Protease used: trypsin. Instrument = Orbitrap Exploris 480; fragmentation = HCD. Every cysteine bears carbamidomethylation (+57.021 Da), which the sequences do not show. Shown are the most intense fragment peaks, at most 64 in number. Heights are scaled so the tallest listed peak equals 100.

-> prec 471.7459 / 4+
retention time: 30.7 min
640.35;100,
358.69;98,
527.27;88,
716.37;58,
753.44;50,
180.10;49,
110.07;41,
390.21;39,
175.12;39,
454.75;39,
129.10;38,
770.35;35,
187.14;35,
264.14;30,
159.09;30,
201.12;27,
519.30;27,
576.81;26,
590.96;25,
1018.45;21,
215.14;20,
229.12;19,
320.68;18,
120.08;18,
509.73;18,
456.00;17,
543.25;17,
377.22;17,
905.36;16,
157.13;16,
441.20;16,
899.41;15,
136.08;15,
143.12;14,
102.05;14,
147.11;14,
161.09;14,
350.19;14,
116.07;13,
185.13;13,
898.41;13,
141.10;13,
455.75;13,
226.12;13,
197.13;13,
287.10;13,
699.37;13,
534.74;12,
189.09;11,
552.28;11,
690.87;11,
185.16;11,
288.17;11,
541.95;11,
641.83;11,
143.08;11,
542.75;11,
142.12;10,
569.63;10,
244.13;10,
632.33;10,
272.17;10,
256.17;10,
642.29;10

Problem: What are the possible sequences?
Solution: LM(+15.99)DKVEN(+0.98)GNIILHTNR - near certain

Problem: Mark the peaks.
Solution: 175.12 [y1] | 390.21 [y3] | 527.27 [y4] | 264.14 [y4²⁺] | 640.35 [y5] | 320.68 [y5²⁺] | 753.44 [y6] | 377.22 [y6²⁺] | 519.30 [y9²⁺] | 576.81 [y10²⁺] | 690.87 [y12²⁺] | 541.95 [y14³⁺] | 590.96 [y15³⁺] | 1018.45 [b9] | 509.73 [b9²⁺] | 632.33 [y11-H2O²⁺] | 197.13 [b2-CH4SO] | 455.75 [prec-CH4SO⁴⁺] | 287.10 [int N(+0.98)GN] | 102.05 [imm(E)] | 110.07 [imm(H)] | 456.00 [prec-CH4SO⁴⁺ isotope]